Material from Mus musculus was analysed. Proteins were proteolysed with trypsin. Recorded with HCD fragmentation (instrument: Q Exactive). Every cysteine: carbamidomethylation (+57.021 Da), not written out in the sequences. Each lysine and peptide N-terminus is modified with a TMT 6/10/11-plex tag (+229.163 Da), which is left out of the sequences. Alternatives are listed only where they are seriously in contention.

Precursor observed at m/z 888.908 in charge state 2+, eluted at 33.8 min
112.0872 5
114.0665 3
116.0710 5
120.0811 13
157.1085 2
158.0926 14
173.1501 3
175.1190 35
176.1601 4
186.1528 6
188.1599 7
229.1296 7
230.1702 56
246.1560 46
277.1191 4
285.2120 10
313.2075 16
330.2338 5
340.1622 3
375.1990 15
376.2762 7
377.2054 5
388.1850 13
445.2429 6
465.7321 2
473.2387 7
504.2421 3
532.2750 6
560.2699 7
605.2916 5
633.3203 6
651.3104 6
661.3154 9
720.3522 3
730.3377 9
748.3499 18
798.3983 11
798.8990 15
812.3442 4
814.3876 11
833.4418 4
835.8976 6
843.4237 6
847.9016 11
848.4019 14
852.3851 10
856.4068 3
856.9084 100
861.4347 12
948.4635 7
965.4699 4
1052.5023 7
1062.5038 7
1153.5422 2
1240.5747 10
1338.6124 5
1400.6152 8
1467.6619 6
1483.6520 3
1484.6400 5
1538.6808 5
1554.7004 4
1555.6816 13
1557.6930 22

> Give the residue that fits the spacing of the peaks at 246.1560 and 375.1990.
A difference of 129.0430 is observed; it matches glutamate (E), residue mass 129.0426.

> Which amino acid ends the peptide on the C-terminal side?
Arginine [R].

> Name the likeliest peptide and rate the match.
M[+15.9949]CSTSISNFEEAR
Confidence: secure, 99%

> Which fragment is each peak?
856.9084 [p-CH4SO^2+], 230.1702 [tag ion], 246.1560 [y(2)], 175.1190 [y(1)], 748.3499 [b(5)-CH4SO], 375.1990 [y(3)], 158.0926 [y(1)-NH3], 120.0811 [imm F], 861.4347 [b(6)-CH4SO], 852.3851 [y(7)], 1240.5747 [y(11)], 661.3154 [b(4)-CH4SO], 1400.6152 [y(12)], 948.4635 [b(7)-CH4SO], 560.2699 [b(3)-CH4SO], 473.2387 [b(2)-CH4SO], 1052.5023 [y(9)], 229.1296 [y(2)-NH3], 1062.5038 [b(8)-CH4SO], 1467.6619 [b(11)-CH4SO], 651.3104 [y(5)], 112.0872 [imm R-NH3], 1338.6124 [b(10)-CH4SO], 377.2054 [b(1)], 965.4699 [y(8)], 812.3442 [b(5)], 504.2421 [y(4)], 1153.5422 [y(10)], 157.1085 [y(1)-H2O]

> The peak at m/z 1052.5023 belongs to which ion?
Assignment for m/z 1052.5023: y(9), i.e. the last 9 residues (SISNFEEAR), charge 1+.

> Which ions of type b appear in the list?
b1 and b5.